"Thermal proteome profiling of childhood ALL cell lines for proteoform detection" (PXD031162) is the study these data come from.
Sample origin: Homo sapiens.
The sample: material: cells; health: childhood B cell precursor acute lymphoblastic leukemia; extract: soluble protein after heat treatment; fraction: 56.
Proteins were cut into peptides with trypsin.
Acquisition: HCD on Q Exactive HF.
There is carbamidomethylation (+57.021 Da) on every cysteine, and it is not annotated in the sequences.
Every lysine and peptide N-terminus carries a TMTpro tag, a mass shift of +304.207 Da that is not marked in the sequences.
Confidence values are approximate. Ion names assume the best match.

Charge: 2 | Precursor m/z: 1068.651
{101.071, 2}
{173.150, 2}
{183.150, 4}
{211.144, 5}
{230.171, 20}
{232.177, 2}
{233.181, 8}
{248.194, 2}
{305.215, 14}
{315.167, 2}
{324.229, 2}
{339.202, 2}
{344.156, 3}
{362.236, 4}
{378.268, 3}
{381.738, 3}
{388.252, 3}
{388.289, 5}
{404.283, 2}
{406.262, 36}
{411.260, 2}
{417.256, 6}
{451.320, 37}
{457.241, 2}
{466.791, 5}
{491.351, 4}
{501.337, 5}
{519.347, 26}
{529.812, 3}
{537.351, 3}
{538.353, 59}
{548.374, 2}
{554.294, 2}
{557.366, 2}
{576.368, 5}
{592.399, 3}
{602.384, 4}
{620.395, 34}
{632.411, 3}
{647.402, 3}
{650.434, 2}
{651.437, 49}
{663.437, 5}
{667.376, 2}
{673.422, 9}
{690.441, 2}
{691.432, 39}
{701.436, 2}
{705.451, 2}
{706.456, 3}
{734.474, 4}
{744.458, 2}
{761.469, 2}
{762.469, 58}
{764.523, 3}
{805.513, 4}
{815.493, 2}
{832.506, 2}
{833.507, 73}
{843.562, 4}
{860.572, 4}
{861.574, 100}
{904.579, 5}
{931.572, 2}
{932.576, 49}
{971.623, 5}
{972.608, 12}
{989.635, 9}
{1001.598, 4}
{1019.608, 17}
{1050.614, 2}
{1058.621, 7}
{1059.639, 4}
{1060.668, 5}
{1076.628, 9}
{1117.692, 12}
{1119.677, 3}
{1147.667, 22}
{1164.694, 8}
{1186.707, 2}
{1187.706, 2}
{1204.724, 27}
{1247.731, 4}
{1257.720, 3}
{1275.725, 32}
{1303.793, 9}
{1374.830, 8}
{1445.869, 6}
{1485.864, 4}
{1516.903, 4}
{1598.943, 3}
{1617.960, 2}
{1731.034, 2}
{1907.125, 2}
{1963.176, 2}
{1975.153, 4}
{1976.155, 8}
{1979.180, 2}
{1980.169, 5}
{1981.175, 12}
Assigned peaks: y1 +K (451.32), y2 +S (538.35), y3 +L (651.44), y4 +I (764.52), y5 +P (861.57), y6 +Q (989.64), y7 +A (1060.67), y8 +G (1117.69), y9 +S (1204.72), y10 +V (1303.79), y11 +A (1374.83), y12 +A (1445.87), y13 +A (1516.90), y14 +T (1617.96), y15 +L (1731.03), b1 +T (406.26), b2 +L (519.35), b3 +T (620.40), b4 +A (691.43), b5 +A (762.47), b6 +A (833.51), b7 +V (932.58), b8 +S (1019.61), b9 +G (1076.63), b10 +A (1147.67), b11 +Q (1275.73), b13 +PI (1485.86), b14 +L (1598.94), y5-H2O (843.56), y6-H2O (971.62), y6-NH3 (972.61), y9-H2O (1186.71), y9-NH3 (1187.71), b2-H2O (501.34), b3-H2O (602.38), b4-H2O (673.42), b5-H2O (744.46), b6-H2O (815.49), b8-H2O (1001.60), b9-H2O (1058.62), b11-H2O (1257.72), a1 (378.27), a2 (491.35), a3 (592.40), a4 (663.44), a5 (734.47), a6 (805.51), a7 (904.58), a10 (1119.68), a11 (1247.73), precursor-H2O²⁺ (1059.64), internal PI-CO (183.15), internal PI (211.14), internal TAAA (315.17), internal PIL (324.23), internal QPI (339.20), internal SGAQ (344.16), internal PILS (411.26), Imm-Q (101.07), tag ion (305.22)
Proposed sequence: TLTAAAVSGAQPILSK
Posterior probability: 99%
Mods: only the fixed ones
Monoisotopic mass: 2135.2811 Da
Share of listed intensity explained: 85%
Backbone bonds with an ion: 15 of 15
Protein match: Perilipin-3 (PLIN3, O60664)
Protein's organism: Homo sapiens
Precursor neutral mass: 2135.287 Da